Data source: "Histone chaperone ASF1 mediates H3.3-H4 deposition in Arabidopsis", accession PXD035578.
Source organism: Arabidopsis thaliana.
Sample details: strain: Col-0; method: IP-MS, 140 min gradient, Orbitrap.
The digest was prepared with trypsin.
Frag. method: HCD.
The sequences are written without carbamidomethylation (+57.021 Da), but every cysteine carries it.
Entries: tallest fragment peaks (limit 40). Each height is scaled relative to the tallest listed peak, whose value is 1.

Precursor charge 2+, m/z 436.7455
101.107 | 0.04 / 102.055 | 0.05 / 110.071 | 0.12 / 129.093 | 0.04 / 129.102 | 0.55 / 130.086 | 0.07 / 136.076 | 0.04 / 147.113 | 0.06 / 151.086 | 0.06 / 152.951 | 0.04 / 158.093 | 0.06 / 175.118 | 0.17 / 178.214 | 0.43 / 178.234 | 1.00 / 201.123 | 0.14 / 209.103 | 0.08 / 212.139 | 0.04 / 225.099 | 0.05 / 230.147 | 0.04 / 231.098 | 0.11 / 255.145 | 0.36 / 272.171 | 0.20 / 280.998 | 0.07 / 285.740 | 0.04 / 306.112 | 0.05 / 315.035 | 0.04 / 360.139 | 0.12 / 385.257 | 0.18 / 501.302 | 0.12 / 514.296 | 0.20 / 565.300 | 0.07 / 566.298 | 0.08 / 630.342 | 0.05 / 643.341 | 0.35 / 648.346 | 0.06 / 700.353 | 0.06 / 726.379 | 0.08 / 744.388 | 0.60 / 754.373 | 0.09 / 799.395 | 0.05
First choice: KTEEIPR
Match confidence: 0.99
Competing matches: none in contention
PTMs: none; Formula: C37H65N11O13; Intensity explained: 41%; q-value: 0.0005
Assigned peaks: a1 at 101.107, imm E at 102.055, y1-NH3 at 158.093, y1 at 175.118, b2-H2O at 212.139, b2 at 230.147, y2-NH3 at 255.145, y2 at 272.171, int. TEE at 360.139, y3 at 385.257, y4 at 514.296, y5 at 643.341, y6-H2O at 726.379, y6 at 744.388